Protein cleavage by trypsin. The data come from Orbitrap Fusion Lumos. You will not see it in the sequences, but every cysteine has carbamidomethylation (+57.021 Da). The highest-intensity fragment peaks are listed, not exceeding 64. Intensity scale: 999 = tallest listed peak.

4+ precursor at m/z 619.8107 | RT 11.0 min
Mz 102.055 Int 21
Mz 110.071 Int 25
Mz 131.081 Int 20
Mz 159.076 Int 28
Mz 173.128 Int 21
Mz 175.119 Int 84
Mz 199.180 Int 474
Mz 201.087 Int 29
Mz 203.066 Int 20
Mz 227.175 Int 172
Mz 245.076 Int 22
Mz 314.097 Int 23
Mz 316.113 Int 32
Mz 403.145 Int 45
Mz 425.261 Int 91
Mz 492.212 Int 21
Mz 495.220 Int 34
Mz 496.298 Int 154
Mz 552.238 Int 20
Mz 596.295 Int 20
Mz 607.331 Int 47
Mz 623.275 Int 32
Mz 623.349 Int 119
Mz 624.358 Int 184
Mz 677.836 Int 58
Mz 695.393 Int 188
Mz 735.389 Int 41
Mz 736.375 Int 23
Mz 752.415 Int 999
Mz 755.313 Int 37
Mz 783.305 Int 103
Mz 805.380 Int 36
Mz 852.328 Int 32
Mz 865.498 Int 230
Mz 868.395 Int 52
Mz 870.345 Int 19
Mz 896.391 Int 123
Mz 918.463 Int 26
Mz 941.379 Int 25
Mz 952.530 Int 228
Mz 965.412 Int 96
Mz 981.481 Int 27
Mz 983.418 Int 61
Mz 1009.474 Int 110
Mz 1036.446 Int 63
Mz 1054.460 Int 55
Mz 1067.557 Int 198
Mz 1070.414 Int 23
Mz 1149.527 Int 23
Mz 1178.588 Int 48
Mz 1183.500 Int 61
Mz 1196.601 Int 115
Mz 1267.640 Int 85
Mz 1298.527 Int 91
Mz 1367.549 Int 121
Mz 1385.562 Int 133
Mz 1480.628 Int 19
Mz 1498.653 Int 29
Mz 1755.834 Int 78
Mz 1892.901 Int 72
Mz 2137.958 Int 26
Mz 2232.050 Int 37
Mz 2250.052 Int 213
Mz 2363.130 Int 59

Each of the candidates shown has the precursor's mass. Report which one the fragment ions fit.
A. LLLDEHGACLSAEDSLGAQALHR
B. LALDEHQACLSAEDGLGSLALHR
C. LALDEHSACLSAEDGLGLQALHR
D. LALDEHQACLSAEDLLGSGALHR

A.

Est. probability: 99%
Explained peaks: 102.055 (imm E), 110.071 (imm H), 131.081 (internal-SA-CO), 159.076 (internal-SA), 175.119 (y1), 199.180 (a2), 201.087 (internal-AE), 203.066 (internal-DS), 227.175 (b2), 245.076 (internal-DE), 316.113 (internal-AED), 403.145 (internal-SAED), 425.261 (y3), 495.220 (internal-LDEH), 496.298 (y4), 596.295 (b11-H2O^2), 607.331 (y5-NH3), 624.358 (y5), 677.836 (y13^2), 695.393 (y6), 735.389 (y7-NH3), 752.415 (y7), 865.498 (y8), 952.530 (y9), 981.481 (a9), 1009.474 (b9), 1067.557 (y10), 1178.588 (y11-H2O), 1196.601 (y11), 1267.640 (y12), 1755.834 (y17), 1892.901 (y18), 2232.050 (y21-H2O), 2250.052 (y21), 2363.130 (y22)